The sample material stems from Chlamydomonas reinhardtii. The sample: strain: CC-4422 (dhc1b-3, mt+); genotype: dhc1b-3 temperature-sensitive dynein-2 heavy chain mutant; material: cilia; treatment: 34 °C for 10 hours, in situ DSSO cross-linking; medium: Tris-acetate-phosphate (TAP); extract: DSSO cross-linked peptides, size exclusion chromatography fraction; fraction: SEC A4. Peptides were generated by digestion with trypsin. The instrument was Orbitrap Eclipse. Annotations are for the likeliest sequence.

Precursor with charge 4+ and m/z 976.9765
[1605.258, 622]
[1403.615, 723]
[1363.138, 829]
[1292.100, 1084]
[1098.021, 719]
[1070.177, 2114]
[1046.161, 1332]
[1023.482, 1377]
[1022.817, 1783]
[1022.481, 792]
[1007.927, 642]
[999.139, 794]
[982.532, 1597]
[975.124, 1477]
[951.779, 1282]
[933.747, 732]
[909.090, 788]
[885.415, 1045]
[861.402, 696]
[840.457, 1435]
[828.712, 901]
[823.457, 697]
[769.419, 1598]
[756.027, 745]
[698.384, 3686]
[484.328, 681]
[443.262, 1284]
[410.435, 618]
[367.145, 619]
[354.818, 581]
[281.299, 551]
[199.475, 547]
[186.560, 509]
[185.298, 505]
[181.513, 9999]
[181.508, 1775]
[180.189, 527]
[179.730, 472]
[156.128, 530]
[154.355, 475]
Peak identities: 443.262 -> y4; 698.384 -> y7 +PSA; 769.419 -> y8 +A; 840.457 -> y9 +A; 982.532 -> y11 +AA; 1098.021 -> b20++; 861.402 -> b23+++ +C[Carbamidomethyl]QV; 975.124 -> b27+++; 1022.481 -> b29+++ +AA; 1046.161 -> b30+++ +A; 1022.817 -> b29+++ 13C
Call: RM[Oxidation]PGTELNYSDHHAVQVTAAC[Carbamidomethyl]QVAAQAAAAAPSAPQAK (confidence 60%)
Neutral mass: 3903.877 Da